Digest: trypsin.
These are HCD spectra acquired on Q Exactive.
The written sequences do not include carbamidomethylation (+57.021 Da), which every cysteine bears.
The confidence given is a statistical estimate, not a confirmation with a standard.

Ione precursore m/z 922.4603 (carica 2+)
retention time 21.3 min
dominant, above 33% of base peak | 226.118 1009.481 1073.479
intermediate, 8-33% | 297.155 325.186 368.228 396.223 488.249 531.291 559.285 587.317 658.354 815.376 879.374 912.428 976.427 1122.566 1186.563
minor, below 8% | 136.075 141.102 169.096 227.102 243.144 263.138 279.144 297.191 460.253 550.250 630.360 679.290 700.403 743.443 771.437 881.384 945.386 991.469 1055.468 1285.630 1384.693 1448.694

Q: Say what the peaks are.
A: 879.37 y7, 976.43 y8 +P, 1073.48 y9 +P, 1186.56 y10 +L, 1285.63 y11 +V, 1448.69 y12 +Y, 169.10 b2 +AP, 297.16 b3 +Q, 396.22 b4 +V, 559.29 b5 +Y, 658.35 b6 +V, 771.44 b7 +L, 815.38 y7-CH4SO, 912.43 y8-CH4SO, 1009.48 y9-CH4SO, 1055.47 y9-H2O, 1122.57 y10-CH4SO, 1384.69 y12-CH4SO, 279.14 b3-H2O, 141.10 a2, 368.23 a4, 531.29 a5, 630.36 a6, 743.44 a7, 226.12 internal-PQ, 227.10 internal-PE, 263.14 internal-VY, 325.19 internal-PQV, 488.25 internal-PQVY, 550.25 internal-PPPEE, 587.32 internal-PQVYV, 679.29 internal-PPPEEE, 700.40 internal-PQVYVL, 136.08 Imm-Y

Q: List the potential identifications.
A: APQVYVLPPPEEEM[Oxidation]TK
Certainty: 99%
Other candidates: -

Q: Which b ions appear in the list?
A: b2, b3, b4, b5, b6 and b7.

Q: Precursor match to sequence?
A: Theoretical m/z = 922.4610, thus error = -0.7 ppm.